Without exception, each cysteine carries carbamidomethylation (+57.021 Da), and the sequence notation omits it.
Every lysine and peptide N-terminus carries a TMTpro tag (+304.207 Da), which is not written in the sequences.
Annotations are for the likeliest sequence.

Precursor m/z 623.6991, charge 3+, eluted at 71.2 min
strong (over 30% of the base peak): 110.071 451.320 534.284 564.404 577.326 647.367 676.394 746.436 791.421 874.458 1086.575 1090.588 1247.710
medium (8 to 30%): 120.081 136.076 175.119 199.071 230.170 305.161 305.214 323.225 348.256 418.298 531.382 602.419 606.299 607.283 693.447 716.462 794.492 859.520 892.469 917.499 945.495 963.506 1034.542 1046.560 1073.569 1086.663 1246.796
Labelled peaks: y1 at 451.320 | y2 at 564.404 | y3 at 693.447 | y4 at 794.492 | b2 at 534.284 | b3 at 647.367 | b4 at 746.436 | b5 at 859.520 | whole tag at 305.214
Possible peptides: {"NDLVISETELK": "very strong"}
Modified residues: only the fixed ones | Chemical formula: C70[13C]14H143N15[15N]4O27 | Monoisotopic mass: 1868.0752 Da | Precursor error: +0.2 ppm | Backbone bonds with an ion: 8 of 10 | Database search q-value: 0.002 | Protein's organism: Rattus norvegicus | Neutral mass: 1868.075 Da

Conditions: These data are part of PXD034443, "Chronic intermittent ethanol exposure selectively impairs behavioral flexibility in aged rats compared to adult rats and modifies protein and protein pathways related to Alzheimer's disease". Source organism: Rattus norvegicus. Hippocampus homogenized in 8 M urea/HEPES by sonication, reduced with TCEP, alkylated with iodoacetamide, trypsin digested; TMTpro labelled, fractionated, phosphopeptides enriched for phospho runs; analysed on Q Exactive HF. Sample details: material: hippocampus; time: aged (70 weeks old at start); tmt mix: ethanol gavage and water gavage rats; fraction: 19. Protease: trypsin. Note that the instrument was Q Exactive HF.